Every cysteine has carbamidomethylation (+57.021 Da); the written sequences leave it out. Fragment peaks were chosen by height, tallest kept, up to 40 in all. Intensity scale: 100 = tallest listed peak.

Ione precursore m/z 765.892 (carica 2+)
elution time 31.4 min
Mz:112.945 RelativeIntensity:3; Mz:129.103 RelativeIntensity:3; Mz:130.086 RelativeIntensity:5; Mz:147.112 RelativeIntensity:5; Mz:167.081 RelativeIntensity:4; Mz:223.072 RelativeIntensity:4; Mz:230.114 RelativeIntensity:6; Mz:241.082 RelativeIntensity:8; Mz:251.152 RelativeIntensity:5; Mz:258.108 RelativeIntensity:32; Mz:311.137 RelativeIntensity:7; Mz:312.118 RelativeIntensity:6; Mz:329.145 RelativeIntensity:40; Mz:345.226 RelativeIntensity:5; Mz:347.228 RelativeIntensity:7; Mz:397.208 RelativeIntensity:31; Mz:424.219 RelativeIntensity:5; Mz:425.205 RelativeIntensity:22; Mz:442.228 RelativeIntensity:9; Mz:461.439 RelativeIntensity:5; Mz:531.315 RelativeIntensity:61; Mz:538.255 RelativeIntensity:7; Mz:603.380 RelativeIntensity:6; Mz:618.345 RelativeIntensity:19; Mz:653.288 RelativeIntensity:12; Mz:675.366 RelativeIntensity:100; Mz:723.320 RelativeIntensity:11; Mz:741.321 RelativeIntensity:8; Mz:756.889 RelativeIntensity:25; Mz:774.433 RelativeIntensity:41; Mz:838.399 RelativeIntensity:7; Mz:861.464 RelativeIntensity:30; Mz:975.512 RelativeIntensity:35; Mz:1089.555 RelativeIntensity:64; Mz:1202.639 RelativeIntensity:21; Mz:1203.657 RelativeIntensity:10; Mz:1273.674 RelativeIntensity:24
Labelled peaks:
- 129.103: y1-H2O
- 130.086: y1-NH3
- 147.112: y1
- 230.114: a2
- 241.082: b2-NH3
- 258.108: b2
- 311.137: b3-H2O
- 312.118: b3-NH3
- 329.145: b3
- 347.228: y3
- 424.219: b4-H2O
- 425.205: b4-NH3
- 442.228: b4
- 531.315: y5
- 538.255: b5-H2O
- 618.345: y6
- 653.288: b6-NH3
- 675.366: y7
- 756.889: parent-H2O++
- 774.433: y8
- 838.399: b8-H2O
- 861.464: y9
- 975.512: y10
- 1089.555: y11
- 1202.639: y12
- 1273.674: y13
Putative peptide: QEAINNSVGSPSSIK
Reliability: 0.99
Modifications: none; Monoisotopic mass: 1529.7686 Da; Bonds covered: 11 of 14; From protein: Outer dynein arm-docking complex subunit 4 (ODAD4, Q96NG3)

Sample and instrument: The biological material was derived from Homo sapiens. Precursors were fragmented using HCD.